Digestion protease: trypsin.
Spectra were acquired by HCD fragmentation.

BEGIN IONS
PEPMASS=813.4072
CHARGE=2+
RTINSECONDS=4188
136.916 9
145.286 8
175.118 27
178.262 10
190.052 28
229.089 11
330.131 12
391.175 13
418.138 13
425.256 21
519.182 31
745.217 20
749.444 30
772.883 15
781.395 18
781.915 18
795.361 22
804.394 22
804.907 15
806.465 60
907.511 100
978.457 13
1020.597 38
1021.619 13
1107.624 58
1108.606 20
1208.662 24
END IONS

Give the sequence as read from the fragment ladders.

The neutral mass of the precursor (m/z 813.4072, 2+) is 1624.800 Da.

The y ladder begins at 19.018 (water plus a proton) and is read from the C-terminus:
y1 175.118: +156.100 = R
y3 425.256: +250.138 = a mass that would fit H + L/I
y? 749.444: +324.188 = unidentified residues
y? 806.465: +57.021 = G
y? 907.511: +101.046 = T
y? 1020.597: +113.086 = L/I
y? 1107.624: +87.027 = S
y? 1208.662: +101.038 = T
Gap from the last y ion to MH+: 417.15 = unidentified residues

b-ion ladder, read starting at the N-terminus, from a single proton (1.007):
b1 190.052: +189.045 = M(+15.99) with the terminal +42.01
b3 418.138: +228.086 = a mass that would fit M + P, or N + N
b4 519.182: +101.044 = T

Reading, N- to C-terminus: (ac)-M(ox)<228.086>TSLTG<324.188><250.138>R (unresolved stretches are given as masses). Any L could be I.

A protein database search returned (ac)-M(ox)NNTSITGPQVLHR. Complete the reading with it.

NN weighs 228.086, for the gap of 228.086.
PQV weighs 324.180, for the gap of 324.188.
LH weighs 250.143, for the gap of 250.138.
Total: 1624.799 Da calculated, 1624.800 Da from the precursor.

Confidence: 0.99
Annotation: y1 = 175.12 | b1 = 190.05 | b3 = 418.14 | y3 = 425.26 | b4 = 519.18 | y6 = 749.44 | prec-H2O++ = 804.39 | prec-NH3++ = 804.91 | y7 = 806.47 | y8 = 907.51 | y9 = 1020.60 | y10 = 1107.62 | y11 = 1208.66